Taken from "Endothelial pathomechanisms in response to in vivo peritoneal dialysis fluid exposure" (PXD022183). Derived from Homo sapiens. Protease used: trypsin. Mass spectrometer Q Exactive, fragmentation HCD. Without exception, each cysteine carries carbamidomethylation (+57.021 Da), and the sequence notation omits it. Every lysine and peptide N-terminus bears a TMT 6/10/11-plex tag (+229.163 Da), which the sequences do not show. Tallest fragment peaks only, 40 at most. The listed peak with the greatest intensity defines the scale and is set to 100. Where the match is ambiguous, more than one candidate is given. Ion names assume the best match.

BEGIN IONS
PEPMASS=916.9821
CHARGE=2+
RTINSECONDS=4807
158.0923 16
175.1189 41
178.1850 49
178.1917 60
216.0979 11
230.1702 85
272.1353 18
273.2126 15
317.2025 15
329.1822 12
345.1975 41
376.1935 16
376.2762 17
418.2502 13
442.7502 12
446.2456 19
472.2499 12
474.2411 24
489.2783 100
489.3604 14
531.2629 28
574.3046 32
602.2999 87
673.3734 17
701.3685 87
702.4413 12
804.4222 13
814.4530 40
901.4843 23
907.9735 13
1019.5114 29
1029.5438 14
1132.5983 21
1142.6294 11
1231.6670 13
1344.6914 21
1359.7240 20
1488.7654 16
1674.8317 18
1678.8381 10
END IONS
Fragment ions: 175.1189 [y1 +R]; 376.1935 [y3 +SN]; 489.2783 [y4 +I]; 804.4222 [y7 +ISD]; 1019.5114 [y9 +SQ]; 1132.5983 [y10 +I]; 1231.6670 [y11 +V]; 1359.7240 [y13 +GA]; 1488.7654 [y14 +E]; 345.1975 [b1 +D]; 474.2411 [b2 +E]; 531.2629 [b3 +G]; 602.2999 [b4 +A]; 701.3685 [b5 +V]; 814.4530 [b6 +I]; 901.4843 [b7 +S]; 1029.5438 [b8 +Q]; 1142.6294 [b9 +I]; 1344.6914 [b11 +SD]; 158.0923 [y1-NH3]; 272.1353 [y2-NH3]; 472.2499 [y4-NH3]; 317.2025 [a1]; 446.2456 [a2]; 574.3046 [a4]; 673.3734 [a5]; 907.9735 [p-H2O 2+]; 216.0979 [internal-SQ]; 329.1822 [internal-ISQ]; 230.1702 [intact tag]
Proposed peptides:
1. DEGAVISQISDISNR | 99%
PTMs: only the fixed ones | Chemical formula: C73[13C]4H130N21[15N]O29 | Error: +1.0 ppm | Species: Homo sapiens | Measured neutral mass: 1831.950 Da | Order not shown by the fragments: S10-D11, S13-N14